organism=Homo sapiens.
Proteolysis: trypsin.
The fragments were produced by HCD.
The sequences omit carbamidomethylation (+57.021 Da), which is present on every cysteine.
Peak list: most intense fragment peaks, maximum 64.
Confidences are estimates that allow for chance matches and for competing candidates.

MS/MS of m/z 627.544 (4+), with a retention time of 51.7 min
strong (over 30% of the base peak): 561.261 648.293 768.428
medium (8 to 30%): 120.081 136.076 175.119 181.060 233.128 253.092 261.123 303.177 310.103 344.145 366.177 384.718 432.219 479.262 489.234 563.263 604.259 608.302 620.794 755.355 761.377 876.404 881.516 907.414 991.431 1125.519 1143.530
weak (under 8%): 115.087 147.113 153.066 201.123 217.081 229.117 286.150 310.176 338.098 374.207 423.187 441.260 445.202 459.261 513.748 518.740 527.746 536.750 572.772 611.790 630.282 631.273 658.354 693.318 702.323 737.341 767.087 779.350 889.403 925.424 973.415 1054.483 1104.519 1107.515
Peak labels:
120.081 imm. F
136.076 imm. Y
175.119 y1
201.123 int(LS)
217.081 int(ES)
229.117 int(ID)
233.128 int(PY-CO)
253.092 b2
261.123 int(PY)
286.150 y2-NH3
303.177 y2
344.145 int(IDD)
366.177 b3
374.207 int(PYI)
432.219 y3
479.262 b4
489.234 int(PYID)
527.746 b9-H2O^2
536.750 b9^2
561.261 y4
563.263 b10-H2O^2
604.259 int(PYIDD)
608.302 b5
611.790 b11-H2O^2
620.794 b11^2
630.282 y5-H2O
631.273 y5-NH3
648.293 y5
693.318 b12-H2O^2
702.323 b12^2
737.341 b6
761.377 y6
876.404 y7
907.414 b8-H2O
925.424 b8
973.415 y8-H2O
991.431 y8
1054.483 b9-H2O
1104.519 y9
1125.519 b10-H2O
1143.530 b10
Putative peptide: DHLLEESTFAPYIDDLSEEQR
Match probability: 0.99
Calculated monoisotopic mass: 2506.1500 Da
Cleavages seen: 18 of 20
Species: Homo sapiens
Observed mass: 2506.147 Da
Residues the ladder does not order: D1-H2, S7-T8